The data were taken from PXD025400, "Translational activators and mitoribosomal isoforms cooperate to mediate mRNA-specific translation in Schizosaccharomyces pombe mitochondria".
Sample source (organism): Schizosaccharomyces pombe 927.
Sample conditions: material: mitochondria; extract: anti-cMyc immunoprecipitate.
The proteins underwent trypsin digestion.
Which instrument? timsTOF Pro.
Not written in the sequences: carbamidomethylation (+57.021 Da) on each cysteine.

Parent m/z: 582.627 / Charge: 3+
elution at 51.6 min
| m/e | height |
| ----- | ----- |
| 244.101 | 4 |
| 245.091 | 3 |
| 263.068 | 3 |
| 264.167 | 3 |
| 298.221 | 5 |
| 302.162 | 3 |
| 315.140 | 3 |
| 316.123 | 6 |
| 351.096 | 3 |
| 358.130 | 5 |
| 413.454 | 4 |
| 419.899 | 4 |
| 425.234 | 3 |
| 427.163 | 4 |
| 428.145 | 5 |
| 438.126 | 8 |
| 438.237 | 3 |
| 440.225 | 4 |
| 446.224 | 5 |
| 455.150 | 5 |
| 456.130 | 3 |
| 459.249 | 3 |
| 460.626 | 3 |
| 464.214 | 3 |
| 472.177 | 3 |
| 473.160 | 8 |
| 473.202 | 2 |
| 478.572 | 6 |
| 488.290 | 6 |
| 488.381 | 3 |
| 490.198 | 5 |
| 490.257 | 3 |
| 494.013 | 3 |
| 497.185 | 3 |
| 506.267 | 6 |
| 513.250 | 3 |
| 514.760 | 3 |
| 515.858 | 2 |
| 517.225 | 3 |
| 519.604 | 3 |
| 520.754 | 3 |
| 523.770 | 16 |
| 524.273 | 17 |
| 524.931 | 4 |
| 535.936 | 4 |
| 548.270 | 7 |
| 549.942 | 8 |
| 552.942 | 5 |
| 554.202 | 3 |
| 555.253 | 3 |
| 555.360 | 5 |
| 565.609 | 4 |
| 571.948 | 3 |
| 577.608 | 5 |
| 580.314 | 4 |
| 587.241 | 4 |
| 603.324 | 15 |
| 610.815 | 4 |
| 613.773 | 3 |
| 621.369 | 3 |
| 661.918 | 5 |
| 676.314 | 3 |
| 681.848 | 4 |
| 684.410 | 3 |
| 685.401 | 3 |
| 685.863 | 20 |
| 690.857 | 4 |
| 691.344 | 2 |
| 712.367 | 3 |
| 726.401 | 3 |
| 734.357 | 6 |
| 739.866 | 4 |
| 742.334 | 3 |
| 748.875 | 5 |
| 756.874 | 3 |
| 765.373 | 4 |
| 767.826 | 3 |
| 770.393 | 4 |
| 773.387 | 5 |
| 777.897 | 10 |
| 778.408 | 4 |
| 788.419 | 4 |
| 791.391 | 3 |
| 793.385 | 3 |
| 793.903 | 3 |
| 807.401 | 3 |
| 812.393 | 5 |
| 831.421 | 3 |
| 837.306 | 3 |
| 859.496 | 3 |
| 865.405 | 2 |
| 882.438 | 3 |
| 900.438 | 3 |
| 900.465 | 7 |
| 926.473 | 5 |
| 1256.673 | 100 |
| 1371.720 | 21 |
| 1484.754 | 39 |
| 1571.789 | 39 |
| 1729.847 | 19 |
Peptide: SSSNNPIEASRPPFSR - 99%
Calculated mass: 1744.8493 Da
Explained intensity: 49%
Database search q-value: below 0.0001
Precursor neutral mass: 1744.859 Da
Order not shown by the fragments: A9-R11, P13-R16
Annotation: y(4) = 506.267, y(5) = 603.324, y(5)++ = 302.162, y(8)++ = 459.249, y(9)++ = 523.770, y(10)++ = 580.314, y(11) = 1256.673, y(12)++ = 685.863, y(13) = 1484.754, y(14) = 1571.789, b(6) = 587.241, y(8)-NH3 = 900.465, y(9)-H2O++ = 514.760, y(14)-NH3++ = 777.897, b(4)-H2O = 358.130, b(5)-H2O = 472.177, b(5)-NH3 = 473.160, b(14)-NH3++ = 734.357, int(SNN) = 316.123, y(9)++ M+1 = 524.273